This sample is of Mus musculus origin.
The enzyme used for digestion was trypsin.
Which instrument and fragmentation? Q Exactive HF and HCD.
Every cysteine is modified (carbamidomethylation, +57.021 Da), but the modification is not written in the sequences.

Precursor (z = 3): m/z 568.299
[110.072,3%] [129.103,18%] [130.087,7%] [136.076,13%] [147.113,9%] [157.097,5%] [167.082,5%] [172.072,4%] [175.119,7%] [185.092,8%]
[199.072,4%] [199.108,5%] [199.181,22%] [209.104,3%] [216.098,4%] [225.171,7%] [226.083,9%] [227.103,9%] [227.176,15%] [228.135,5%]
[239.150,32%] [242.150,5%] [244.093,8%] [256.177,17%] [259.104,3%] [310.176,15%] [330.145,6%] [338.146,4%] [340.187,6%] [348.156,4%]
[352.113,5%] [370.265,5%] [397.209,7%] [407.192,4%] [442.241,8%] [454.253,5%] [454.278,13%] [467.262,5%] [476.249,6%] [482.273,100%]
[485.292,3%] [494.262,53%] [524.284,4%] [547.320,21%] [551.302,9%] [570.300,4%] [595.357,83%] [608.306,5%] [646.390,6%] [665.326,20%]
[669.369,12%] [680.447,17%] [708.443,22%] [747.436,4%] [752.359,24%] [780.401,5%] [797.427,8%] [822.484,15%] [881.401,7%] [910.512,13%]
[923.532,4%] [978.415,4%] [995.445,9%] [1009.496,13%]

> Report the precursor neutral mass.
1701.875 Da, from (m/z − 1.00728) × 3.

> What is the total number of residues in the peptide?
It has 15 residues.

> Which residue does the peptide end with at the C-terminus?
Lysine [K].

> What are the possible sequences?
VRPEIINESGNPSYK (prob. 99%)

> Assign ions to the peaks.
y1-H2O 129.10
y1-NH3 130.09
imm(Y) 136.08
y1 147.11
internal-PS-CO 157.10
internal-PS-H2O 167.08
internal-GN 172.07
internal-PS 185.09
y3^2+ 199.11
internal-II-CO 199.18
internal-NE-CO 216.10
internal-NE-H2O 226.08
internal-PE 227.10
internal-II 227.18
internal-IN 228.14
b2-NH3 239.15
internal-NE 244.09
b2 256.18
internal-SGN 259.10
y2 310.18
internal-PSY-H2O 330.15
internal-PEI 340.19
internal-PSY 348.16
y3 397.21
a4 454.28
b8-H2O^2+ 467.26
y4-H2O 476.25
b4 482.27
y4 494.26
b5 595.36
y5 608.31
y6 665.33
a6 680.45
b6 708.44
y7 752.36
b7 822.48
y8 881.40
y9-NH3 978.42
y9 995.45

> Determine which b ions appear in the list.
b2, b4, b5, b6 and b7.

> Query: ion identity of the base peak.
m/z 482.273 = b4; the first 4 residues (VRPE), charge 1+.

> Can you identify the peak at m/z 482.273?
It is b4 at m/z 482.273: the first 4 residues (VRPE), charge 1+.